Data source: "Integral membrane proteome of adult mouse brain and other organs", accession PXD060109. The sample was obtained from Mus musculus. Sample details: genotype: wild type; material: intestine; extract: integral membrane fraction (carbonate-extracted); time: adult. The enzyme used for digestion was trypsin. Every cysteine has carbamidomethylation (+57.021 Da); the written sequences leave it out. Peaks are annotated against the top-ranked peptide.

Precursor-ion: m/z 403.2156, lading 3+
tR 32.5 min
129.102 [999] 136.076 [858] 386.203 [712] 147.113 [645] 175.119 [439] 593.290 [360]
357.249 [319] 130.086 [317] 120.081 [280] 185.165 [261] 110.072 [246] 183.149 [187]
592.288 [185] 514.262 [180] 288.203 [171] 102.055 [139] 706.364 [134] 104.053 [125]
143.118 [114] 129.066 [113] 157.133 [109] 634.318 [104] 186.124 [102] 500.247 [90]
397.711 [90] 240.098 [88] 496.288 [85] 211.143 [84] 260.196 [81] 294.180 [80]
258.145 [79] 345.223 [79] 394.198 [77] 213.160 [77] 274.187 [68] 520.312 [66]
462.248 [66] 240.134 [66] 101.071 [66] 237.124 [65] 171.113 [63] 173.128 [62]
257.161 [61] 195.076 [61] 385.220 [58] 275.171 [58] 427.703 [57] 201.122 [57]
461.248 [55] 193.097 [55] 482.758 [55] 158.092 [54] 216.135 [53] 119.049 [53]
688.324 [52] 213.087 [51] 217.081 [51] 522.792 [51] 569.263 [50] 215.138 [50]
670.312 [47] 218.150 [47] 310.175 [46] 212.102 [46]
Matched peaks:
147.113,y_1
260.196,y_2
357.249,y_3
520.312,y_4
257.161,b_2
385.220,b_3
500.247,b_4
688.324,b_6
129.102,y_1-H2O
130.086,y_1-NH3
240.134,b_2-NH3
120.081,b_2-H2O^2
569.263,b_5-H2O
670.312,b_6-H2O
101.071,Q immonium
136.076,Y immonium
Top candidate: KQQDSTYPIK
Assignment confidence: 0.99
Other possibilities: none
PTMs: none
Elemental formula: C53H86N14O18
Share of listed intensity explained: 42%
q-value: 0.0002
Taxon: Mus musculus
Measured neutral mass: 1206.625 Da
Residues the ladder does not order: K1-Q2, S5-T6